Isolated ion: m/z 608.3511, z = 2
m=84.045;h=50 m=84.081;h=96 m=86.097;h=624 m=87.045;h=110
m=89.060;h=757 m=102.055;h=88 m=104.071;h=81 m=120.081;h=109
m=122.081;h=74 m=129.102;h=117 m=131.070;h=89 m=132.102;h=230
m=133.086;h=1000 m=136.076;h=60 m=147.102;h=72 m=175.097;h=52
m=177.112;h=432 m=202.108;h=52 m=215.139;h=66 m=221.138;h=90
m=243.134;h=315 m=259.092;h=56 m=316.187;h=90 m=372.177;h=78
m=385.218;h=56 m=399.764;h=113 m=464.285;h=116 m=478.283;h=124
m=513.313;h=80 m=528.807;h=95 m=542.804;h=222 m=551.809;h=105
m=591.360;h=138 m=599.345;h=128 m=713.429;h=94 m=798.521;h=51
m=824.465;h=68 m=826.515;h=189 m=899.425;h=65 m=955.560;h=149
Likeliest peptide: REVKSLLEEL (confident)
Mods: none | Elemental formula: C53H94N14O18 | Theoretical neutral mass: 1214.6871 Da | Error: +0.5 ppm | Explained intensity: 39% | Organism: Homo sapiens | Neutral mass: 1214.688 Da | Order taken from the database: R1-V3, S5-L6
Matched peaks: 86.097 imm(L/I) | 243.134 y2-18 | 132.102 y1 | 542.804 b9^2+ | 826.515 b7 | 955.560 b8 | 599.345 precursor-18^2+ | 478.283 b8^2+ | 84.081 imm(K-17) | 713.429 b6 | 102.055 imm(E) | 513.313 b4 | 372.177 y3-18 | 385.218 b3 | 798.521 a7 | 84.045 imm(E-18)

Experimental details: The specimen is from Homo sapiens. Experimental condition: strain: HMy2.C1R transfected with HLA-B*40:02; material: B lymphoblastoid cells; extract: HLA class I-bound peptides (W6/32 immunoaffinity, acid elution). Protease digestion: not performed. Run on Q Exactive, fragmented with HCD.